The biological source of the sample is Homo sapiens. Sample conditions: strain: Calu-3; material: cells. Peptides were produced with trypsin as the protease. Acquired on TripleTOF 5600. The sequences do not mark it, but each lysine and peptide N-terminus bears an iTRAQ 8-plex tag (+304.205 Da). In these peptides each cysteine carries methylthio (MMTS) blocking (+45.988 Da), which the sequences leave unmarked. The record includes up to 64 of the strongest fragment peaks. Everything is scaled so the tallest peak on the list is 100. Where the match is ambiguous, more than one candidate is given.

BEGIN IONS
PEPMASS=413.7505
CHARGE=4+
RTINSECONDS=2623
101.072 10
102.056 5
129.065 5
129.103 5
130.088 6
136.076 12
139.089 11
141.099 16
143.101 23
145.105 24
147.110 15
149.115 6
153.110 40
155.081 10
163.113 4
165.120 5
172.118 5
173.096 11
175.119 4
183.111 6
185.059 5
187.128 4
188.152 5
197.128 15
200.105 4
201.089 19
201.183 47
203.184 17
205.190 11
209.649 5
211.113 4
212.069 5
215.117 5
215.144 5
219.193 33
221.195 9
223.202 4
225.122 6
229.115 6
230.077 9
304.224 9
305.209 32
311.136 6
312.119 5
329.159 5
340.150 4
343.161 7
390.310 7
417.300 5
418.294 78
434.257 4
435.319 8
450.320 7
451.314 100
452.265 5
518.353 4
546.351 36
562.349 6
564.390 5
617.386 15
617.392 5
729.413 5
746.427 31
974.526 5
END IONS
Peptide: LQAEIDNIK (prob. 0.99)
PTMs: only the fixed ones
Calculated monoisotopic mass: 1650.9766 Da
Observed mass: 1650.973 Da
Residues the ladder does not order: I5-I8
Annotation: intact tag at 305.209; internal IDN at 343.161; b1 at 418.294; y1 at 451.314; a2 at 518.353; b2 at 546.351; b3 at 617.392; b4 at 746.427